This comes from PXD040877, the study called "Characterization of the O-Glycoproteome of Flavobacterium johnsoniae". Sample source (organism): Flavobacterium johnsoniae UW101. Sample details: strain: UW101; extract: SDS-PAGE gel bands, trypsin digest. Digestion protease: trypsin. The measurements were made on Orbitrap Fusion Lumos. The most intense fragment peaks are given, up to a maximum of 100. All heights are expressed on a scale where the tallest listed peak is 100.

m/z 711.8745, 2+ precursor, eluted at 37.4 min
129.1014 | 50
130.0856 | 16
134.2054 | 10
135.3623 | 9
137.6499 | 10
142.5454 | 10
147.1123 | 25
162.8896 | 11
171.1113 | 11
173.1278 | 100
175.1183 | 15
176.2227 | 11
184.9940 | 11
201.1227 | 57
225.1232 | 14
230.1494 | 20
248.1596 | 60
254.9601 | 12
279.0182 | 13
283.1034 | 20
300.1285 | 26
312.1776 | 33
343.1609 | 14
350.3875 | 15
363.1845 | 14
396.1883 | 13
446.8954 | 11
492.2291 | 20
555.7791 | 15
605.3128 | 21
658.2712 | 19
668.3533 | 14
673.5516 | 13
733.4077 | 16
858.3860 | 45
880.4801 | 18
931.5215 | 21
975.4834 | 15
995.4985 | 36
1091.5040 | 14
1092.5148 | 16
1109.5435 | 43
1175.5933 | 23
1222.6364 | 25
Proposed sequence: SLLNDFKIEDTK, almost certain
PTMs: none | Intensity explained: 62% | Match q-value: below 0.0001 | Protein match: Candidate alpha-glucosidase Glycoside hydrolase family 97 (Fjoh_4429, A5FBI0) | Location: 68-79 | Organism: Flavobacterium johnsoniae | Measured neutral mass: 1421.734 Da
Assignments:
y1: 147.1123
y2: 248.1596
y3: 363.1845
y4: 492.2291
y5: 605.3128
y6: 733.4077
y7: 880.4801
y8: 995.4985
y9: 1109.5435
y10: 1222.6364
y11(2+): 668.3533
b2: 201.1227
b8: 931.5215
b10: 1175.5933
y1-H2O: 129.1014
y1-NH3: 130.0856
y2-H2O: 230.1494
y9-NH3: 1092.5148
a2: 173.1278
internal-LND: 343.1609